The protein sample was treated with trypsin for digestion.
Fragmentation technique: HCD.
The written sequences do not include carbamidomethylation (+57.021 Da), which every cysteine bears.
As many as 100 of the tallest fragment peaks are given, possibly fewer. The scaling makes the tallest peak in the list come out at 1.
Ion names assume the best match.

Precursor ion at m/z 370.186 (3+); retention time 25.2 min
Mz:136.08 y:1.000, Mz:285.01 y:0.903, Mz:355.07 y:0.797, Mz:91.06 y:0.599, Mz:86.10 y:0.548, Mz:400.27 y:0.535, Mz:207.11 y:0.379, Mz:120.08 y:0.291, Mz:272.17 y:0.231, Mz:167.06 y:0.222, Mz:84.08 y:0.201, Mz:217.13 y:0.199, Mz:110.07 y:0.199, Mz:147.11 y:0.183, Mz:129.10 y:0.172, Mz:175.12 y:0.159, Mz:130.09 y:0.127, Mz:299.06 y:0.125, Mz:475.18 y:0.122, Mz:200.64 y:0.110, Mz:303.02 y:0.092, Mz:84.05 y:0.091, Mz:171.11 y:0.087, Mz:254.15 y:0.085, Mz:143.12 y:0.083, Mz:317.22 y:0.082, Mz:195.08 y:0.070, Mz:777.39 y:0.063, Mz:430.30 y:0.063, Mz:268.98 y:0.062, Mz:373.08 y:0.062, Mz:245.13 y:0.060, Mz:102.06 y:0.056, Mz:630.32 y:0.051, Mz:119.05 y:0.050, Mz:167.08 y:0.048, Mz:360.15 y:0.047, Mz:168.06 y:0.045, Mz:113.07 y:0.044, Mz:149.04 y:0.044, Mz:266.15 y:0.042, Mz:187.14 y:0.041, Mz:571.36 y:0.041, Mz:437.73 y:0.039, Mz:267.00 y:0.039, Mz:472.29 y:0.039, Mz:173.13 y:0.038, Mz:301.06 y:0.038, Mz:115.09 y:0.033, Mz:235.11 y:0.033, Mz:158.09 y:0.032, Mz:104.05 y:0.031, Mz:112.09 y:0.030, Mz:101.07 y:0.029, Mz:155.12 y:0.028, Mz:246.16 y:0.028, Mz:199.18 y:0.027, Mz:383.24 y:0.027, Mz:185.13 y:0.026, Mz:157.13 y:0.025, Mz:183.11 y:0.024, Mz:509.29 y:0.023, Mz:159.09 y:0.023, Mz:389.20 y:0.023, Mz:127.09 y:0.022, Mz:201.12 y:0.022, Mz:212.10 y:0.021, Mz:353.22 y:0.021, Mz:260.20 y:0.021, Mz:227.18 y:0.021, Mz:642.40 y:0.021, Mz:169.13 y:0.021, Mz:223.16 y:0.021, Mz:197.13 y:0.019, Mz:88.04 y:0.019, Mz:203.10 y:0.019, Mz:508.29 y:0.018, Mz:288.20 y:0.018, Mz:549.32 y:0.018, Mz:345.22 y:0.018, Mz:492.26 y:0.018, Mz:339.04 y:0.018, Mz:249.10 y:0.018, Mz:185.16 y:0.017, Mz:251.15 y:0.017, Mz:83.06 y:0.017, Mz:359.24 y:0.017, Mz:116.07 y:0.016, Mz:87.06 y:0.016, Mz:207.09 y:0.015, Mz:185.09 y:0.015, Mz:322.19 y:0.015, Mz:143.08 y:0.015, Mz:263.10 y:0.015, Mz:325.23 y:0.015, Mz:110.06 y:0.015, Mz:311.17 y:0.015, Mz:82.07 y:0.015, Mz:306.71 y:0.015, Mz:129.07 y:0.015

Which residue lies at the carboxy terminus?
Lysine (K).

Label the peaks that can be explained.
imm. K-NH3 = 84.08; imm. D = 88.04; imm. R-NH3 = 112.09; imm. F = 120.08; y_1-H2O = 129.10; y_1-NH3 = 130.09; imm. Y = 136.08; y_1 = 147.11; y_3++ = 200.64; a_2 = 207.11; b_2 = 235.11; int. PFD = 360.15; y_3-NH3 = 383.24; y_6++ = 389.20; y_3 = 400.27; y_7++ = 437.73; int. PFDD = 475.18; y_5 = 630.32; y_6 = 777.39

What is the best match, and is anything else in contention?
1. AYPFDDPRK (firm)